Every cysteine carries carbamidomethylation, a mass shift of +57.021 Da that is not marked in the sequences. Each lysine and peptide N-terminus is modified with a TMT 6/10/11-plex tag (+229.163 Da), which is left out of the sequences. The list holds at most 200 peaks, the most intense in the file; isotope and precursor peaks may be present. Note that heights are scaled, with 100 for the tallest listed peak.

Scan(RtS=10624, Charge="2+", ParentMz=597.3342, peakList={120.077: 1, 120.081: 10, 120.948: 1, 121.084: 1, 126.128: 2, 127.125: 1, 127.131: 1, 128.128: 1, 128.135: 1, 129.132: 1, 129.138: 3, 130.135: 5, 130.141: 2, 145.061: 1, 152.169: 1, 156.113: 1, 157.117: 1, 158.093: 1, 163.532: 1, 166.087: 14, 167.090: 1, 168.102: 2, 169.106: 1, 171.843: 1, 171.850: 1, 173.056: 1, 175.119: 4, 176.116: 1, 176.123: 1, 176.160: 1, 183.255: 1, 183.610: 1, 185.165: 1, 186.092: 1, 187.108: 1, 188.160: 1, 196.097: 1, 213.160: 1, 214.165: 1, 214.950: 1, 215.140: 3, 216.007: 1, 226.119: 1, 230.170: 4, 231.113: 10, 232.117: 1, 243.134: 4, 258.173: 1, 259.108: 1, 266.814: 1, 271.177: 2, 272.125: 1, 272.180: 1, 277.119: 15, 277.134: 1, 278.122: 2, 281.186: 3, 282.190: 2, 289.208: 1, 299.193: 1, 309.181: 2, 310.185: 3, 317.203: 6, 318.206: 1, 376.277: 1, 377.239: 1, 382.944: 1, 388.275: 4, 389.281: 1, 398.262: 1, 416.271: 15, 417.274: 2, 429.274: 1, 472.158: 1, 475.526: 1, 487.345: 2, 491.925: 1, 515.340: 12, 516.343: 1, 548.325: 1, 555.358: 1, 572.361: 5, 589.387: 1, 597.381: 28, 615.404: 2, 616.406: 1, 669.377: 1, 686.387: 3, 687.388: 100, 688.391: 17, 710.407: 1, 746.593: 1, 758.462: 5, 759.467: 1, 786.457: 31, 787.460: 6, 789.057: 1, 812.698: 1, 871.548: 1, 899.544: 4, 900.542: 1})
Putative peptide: SVVGDVLEF, near certain, 99%
Modifications: only the fixed ones; Precursor mass error: -0.3 ppm; Share of listed intensity explained: 78%; Backbone bonds with an ion: 8 of 8; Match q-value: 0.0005; Protein: Mucin-5AC (MUC5AC, P98088); Location: 1053-1061; Organism: Homo sapiens
Annotation: 120.081 is immonium F, 121.084 is immonium F M+1, 126.128 is reporter, 127.125 is reporter, 127.131 is reporter, 128.128 is reporter, 128.135 is reporter, 129.132 is reporter, 129.138 is reporter, 130.135 is reporter, 130.141 is reporter, 145.061 is GD-CO internal, 166.087 is y1, 167.090 is y1 M+1, 173.056 is GD internal, 185.165 is VL-CO internal, 213.160 is VL internal, 215.140 is LE-CO internal, 230.170 is tag ion, 243.134 is LE internal, 272.125 is VGD internal, 277.119 is y2-H2O, 278.122 is y2-H2O M+1, 289.208 is a1, 317.203 is b1, 318.206 is b1 M+1, 388.275 is a2, 389.281 is a2 M+1, 398.262 is b2-H2O, 416.271 is b2, 417.274 is b2 M+1, 487.345 is a3, 515.340 is b3, 516.343 is b3 M+1, 572.361 is b4, 669.377 is b5-H2O, 687.388 is b5, 688.391 is b5 M+1, 758.462 is a6, 759.467 is a6 M+1, 786.457 is b6, 787.460 is b6 M+1, 871.548 is a7, 899.544 is b7, 900.542 is b7 M+1

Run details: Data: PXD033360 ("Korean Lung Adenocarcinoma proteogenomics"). The material is from Homo sapiens. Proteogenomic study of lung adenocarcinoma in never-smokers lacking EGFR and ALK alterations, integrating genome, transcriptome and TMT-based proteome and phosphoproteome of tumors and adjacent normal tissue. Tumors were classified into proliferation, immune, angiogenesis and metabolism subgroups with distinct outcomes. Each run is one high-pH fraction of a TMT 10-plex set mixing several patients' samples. Sample conditions: material: lung tissue; clinical group: never-smoker lung adenocarcinoma without EGFR or ALK alteration; extract: tryptic peptides, high-pH reversed-phase fraction, global proteome; fraction: 9. Proteins were digested with trypsin. MS2 spectra: HCD, acquired on Q Exactive.